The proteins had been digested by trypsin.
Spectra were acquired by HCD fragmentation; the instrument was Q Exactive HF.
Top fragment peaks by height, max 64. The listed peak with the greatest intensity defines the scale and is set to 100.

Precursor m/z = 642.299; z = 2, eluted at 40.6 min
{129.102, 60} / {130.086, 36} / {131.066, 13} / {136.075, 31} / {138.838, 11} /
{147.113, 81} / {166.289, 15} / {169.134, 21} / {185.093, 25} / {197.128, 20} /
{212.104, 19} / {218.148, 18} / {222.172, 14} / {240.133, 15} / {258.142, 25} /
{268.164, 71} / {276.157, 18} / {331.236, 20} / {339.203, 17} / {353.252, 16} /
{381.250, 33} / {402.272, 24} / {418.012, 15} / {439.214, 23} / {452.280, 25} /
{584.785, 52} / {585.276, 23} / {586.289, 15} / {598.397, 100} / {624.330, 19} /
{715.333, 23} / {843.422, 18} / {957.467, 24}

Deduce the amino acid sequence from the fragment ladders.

The precursor at m/z 642.299 with charge 2+ has a neutral mass of 1282.583 Da.

y fragments, read from the C-terminus, starting with one water and one proton (19.018):
y1 147.113: +128.095 = K
y2 276.157: +129.044 = E
y3 439.214: +163.057 = Y
y4 586.289: +147.075 = F
y5 715.333: +129.044 = E
y6 843.422: +128.089 = K
y7 957.467: +114.045 = N
Subtract the last y ion from the whole peptide (MH+): 326.12 = a mass that would fit Y + Y

That gives [326.12]NKEFYEK; these steps do not settle the rest.

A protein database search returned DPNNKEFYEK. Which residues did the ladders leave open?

- DPN: calculated 326.123, observed 326.12
Total: 1282.583 Da calculated, 1282.583 Da from the precursor.

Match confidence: confident, 99%
Fragment matches: 129.102 -> y1-H2O | 130.086 -> y1-NH3 | 136.075 -> imm(Y) | 147.113 -> y1 | 185.093 -> a2 | 258.142 -> y2-H2O | 276.157 -> y2 | 439.214 -> y3 | 584.785 -> y9++ | 586.289 -> y4 | 715.333 -> y5 | 843.422 -> y6 | 957.467 -> y7